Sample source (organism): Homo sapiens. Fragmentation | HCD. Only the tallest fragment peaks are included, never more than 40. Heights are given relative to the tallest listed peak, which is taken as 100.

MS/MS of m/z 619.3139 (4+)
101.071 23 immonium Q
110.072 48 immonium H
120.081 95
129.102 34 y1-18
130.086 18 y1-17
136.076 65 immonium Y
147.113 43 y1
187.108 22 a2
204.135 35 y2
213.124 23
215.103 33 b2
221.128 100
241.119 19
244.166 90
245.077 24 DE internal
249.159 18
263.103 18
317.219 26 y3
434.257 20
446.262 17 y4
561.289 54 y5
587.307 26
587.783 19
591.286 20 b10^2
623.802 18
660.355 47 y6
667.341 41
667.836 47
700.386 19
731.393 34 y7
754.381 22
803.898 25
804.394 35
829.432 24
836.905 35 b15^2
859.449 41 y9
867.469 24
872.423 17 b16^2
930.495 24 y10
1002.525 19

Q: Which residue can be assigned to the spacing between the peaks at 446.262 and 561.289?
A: The gap amounts to 115.027; the matching residue is aspartate (D) at residue mass 115.027.

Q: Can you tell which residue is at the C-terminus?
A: Lysine (K)

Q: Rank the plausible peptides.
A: VDEQPQHPLHVTYAGAAVDELGK
Probability correct: 99%

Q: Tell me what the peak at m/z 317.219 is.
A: The signal at m/z 317.219 corresponds to y3, namely the last 3 residues (LGK), charge 1+.

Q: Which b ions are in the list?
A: b2, b10, b15 and b16.

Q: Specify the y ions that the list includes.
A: y1, y2, y3, y4, y5, y6, y7, y9 and y10.

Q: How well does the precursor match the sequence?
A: The calculated m/z comes out at 619.3132, for an error of +1.1 ppm.